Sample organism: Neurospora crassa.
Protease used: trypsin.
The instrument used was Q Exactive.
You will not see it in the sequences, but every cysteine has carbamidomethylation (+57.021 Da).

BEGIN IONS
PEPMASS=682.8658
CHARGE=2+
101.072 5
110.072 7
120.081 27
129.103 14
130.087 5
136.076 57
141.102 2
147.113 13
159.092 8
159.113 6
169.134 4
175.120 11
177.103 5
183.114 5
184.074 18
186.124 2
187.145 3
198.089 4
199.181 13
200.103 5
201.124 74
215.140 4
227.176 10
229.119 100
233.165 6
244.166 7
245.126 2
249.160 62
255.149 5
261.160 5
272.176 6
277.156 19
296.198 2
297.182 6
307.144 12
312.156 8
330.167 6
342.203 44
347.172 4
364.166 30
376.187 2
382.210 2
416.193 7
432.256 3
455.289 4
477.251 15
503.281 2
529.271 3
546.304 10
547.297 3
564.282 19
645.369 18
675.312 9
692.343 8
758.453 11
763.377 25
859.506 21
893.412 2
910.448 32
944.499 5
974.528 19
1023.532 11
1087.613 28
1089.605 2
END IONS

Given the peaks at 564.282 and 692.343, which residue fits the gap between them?
It works out to 128.061, which fits glutamine (Q) (residue mass 128.059).

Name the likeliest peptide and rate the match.
DLLLFAQSIGCK
Probability: 0.99

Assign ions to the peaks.
y1 at 147.113, y2 at 307.144, y3 at 364.166, y4 at 477.251, y5 at 564.282, y6 at 692.343, y7 at 763.377, y8 at 910.448, y9 at 1023.532, b2 at 229.119, b3 at 342.203, b4 at 455.289, y1-H2O at 129.103, y1-NH3 at 130.087, y6-NH3 at 675.312, a2 at 201.124, internal-LL-CO at 199.181, internal-AQ at 200.103, internal-LL at 227.176, internal-LF-CO at 233.165, internal-LF at 261.160, internal-FAQ at 347.172, imm(Q) at 101.072, imm(F) at 120.081